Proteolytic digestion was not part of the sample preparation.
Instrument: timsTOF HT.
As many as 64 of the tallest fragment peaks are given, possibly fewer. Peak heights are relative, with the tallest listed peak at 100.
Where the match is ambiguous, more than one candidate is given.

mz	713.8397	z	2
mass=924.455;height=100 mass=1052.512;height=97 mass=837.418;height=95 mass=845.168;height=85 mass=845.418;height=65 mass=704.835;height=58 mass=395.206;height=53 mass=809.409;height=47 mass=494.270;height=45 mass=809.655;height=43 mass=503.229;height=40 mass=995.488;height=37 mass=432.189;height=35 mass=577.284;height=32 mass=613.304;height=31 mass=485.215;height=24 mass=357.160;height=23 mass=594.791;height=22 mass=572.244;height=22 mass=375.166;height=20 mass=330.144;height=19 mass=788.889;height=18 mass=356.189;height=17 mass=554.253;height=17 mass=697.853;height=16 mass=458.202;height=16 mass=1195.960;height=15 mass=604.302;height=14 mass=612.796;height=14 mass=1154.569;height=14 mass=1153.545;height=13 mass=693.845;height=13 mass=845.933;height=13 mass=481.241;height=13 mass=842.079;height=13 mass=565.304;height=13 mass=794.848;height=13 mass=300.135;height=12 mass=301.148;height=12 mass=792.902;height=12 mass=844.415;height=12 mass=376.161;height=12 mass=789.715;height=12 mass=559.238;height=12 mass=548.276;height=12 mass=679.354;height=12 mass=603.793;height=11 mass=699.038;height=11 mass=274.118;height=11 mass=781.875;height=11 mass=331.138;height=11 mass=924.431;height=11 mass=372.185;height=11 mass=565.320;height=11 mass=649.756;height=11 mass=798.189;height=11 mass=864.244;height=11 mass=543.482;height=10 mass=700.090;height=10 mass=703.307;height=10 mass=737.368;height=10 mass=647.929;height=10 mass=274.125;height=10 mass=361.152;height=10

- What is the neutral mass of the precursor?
  Evaluating 2 × (m/z − 1.00728) gives 1425.665 Da.

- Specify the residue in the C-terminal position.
  G, glycine.

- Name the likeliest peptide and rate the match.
  1. MAATGASGTNAVRYG, probability 99%

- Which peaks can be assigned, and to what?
  b3 274.125, internal-AATG 301.148, b4-H2O 357.160, b4 375.166, y3 395.206, b5 432.189, b6-H2O 485.215, y4 494.270, b6 503.229, y5-NH3 548.276, y5 565.304, b7-H2O 572.244, y12^2 577.284, b13^2 594.791, y13-H2O^2 603.793, y13^2 612.796, y6 679.354, precursor-H2O^2 704.835, y8 837.418, y9 924.455, y10 995.488, y11 1052.512, y12 1153.545

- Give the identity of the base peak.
  m/z 924.455 represents y9, namely the last 9 residues (SGTNAVRYG), charge 1+.